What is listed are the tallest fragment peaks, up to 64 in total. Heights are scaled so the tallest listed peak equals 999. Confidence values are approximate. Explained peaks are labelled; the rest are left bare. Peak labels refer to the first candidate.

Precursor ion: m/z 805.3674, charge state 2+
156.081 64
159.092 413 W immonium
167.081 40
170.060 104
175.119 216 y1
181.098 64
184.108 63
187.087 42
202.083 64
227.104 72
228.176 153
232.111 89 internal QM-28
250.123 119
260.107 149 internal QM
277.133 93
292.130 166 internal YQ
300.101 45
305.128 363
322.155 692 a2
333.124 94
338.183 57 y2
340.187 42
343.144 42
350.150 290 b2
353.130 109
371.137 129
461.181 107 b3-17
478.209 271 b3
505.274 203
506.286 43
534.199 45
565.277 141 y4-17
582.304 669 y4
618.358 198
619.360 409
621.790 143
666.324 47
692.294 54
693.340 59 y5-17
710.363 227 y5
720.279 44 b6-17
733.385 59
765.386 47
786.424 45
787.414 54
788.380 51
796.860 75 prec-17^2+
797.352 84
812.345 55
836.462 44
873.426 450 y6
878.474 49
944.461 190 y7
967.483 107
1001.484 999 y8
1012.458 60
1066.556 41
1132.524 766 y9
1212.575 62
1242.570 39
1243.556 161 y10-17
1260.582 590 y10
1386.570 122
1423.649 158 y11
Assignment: WYQMGAYQPFYR
Estimated confidence: 99%
Alternatives: n/a
Mods: none
Intensity explained: 65%
Bond coverage: 10 of 11
Protein: Neutral alpha-glucosidase AB (GANAB, F7C4H8)
Position in protein: 685-696
Order not shown by the fragments: P9-F10

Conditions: The sample derives from Equus caballus. Conditions of this sample: material: seminal plasma. The proteins underwent trypsin digestion. Which instrument and fragmentation? Q Exactive HF and HCD.